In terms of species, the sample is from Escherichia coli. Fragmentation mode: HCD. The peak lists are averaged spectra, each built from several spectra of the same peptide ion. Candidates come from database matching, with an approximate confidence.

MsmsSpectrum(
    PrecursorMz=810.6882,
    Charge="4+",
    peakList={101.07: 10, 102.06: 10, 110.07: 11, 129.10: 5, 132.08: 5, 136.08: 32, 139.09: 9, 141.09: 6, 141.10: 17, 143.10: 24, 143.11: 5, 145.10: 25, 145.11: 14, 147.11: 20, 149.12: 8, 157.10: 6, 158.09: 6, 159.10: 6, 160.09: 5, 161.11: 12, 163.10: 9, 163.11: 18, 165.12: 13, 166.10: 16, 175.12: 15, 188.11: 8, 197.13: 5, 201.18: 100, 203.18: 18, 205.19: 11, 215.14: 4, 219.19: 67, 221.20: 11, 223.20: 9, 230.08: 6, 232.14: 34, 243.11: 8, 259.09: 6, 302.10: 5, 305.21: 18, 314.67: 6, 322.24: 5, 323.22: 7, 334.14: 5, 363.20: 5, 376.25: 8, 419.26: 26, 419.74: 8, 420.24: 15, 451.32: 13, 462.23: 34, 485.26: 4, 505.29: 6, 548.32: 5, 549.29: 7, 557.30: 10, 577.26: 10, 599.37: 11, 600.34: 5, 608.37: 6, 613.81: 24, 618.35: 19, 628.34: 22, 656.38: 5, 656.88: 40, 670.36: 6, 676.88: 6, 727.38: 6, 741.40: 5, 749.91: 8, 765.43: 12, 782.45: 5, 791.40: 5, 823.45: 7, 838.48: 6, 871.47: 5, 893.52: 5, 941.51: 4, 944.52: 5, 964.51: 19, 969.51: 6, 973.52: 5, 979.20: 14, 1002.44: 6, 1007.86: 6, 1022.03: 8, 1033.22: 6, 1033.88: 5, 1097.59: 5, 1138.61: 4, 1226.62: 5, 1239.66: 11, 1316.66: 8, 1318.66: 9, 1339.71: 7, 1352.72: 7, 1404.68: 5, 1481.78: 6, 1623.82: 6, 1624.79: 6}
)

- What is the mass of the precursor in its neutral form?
  M = (m/z − 1.00728) × 4 = 3238.724 Da.

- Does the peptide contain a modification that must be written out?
  Yes, the peptide carries an iTRAQ 8-plex tag on the N-terminus, an iTRAQ 8-plex tag on K5, deamidation on N6 and an iTRAQ 8-plex tag on K15.

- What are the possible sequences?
  [iTRAQ8plex]-NQAFK[iTRAQ8plex]N[Deamidated]GEFIEITEK[iTRAQ8plex]DTEGR, probability 99%

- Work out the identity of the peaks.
  656.88: b6²⁺; 462.23: y4; 232.14: y2; 419.26: b1; 618.35: b3; 964.51: y14²⁺; 305.21: intact tag; 175.12: y1; 765.43: b4; 599.37: b5²⁺; 1239.66: y8; 101.07: Q immonium; 577.26: y5; 102.06: E immonium; 1022.03: y15²⁺; 749.91: b8²⁺; 823.45: b9²⁺; 1352.72: y9; 505.29: y6²⁺; 1481.78: y10; 676.88: y9²⁺; 158.09: y1-NH3; 302.10: int N[Deamidated]GE; 944.52: b11²⁺; 871.47: y12²⁺; 600.34: b3-H2O; 741.40: y10²⁺; 334.14: int GEF; 1138.61: y7

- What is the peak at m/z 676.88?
  m/z 676.88 is assigned as y9²⁺, that is, the last 9 residues (ITEKDTEGR), charge 2+.

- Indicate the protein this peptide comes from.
  Alkyl hydroperoxide reductase C (ahpC, P0AE08), residues 13 to 32.

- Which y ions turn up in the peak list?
  y1, y2, y4, y5, y6, y7, y8, y9, y10, y12, y14 and y15.

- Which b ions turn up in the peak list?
  b1, b3, b4, b5, b6, b8, b9 and b11.